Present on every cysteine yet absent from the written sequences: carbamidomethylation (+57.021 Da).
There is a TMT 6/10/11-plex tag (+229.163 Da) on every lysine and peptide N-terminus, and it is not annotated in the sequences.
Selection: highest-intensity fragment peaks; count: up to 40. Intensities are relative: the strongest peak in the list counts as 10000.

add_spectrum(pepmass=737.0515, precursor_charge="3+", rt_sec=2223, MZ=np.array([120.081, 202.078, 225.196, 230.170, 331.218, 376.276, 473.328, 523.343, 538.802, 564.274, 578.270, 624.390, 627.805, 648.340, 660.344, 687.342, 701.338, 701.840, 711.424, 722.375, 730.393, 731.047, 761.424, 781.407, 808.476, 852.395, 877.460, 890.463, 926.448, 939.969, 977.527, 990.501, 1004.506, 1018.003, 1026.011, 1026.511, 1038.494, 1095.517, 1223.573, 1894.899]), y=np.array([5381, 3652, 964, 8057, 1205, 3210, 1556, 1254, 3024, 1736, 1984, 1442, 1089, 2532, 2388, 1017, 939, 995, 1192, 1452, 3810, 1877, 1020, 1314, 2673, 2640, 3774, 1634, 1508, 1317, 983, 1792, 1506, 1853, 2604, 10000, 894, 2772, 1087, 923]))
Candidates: unassigned
Measured neutral mass: 2208.133 Da

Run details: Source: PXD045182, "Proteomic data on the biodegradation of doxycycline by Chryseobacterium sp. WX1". organism=Chryseobacterium sp. P567. Experimental condition: strain: WX1; material: cells; time: 24 h; medium: doxycycline degradation medium. Enzyme used for proteolysis: trypsin. The measurements used Orbitrap Exploris 480 as the mass spectrometer and HCD for fragmentation.